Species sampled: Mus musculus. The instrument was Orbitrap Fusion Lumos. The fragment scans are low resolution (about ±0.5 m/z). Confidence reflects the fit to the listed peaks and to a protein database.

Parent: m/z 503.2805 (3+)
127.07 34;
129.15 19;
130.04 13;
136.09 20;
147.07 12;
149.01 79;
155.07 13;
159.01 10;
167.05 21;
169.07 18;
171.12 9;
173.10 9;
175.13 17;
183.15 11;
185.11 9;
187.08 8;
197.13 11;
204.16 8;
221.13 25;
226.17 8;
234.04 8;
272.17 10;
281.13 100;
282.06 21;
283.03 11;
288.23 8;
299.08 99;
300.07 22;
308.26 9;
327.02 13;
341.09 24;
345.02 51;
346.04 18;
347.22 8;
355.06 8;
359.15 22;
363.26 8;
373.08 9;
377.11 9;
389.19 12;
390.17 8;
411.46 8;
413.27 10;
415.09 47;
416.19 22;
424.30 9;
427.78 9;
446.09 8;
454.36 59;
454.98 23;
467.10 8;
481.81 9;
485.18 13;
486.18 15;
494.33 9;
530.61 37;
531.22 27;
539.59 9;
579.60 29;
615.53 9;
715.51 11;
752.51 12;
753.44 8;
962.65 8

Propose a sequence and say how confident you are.
GPPVPPLPKVT[Phospho]PTK
Probability: 98%
Close rivals: none

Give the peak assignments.
ion	m/z
a2+	127.07
y1-H2O+	129.15
y1+	147.07
b2+	155.07
b3-H2O+	234.04
y3+	345.02
y9++ or y10-H3PO4++	530.61
y10++	579.60
y7-H3PO4+	752.51
y9-H3PO4+	962.65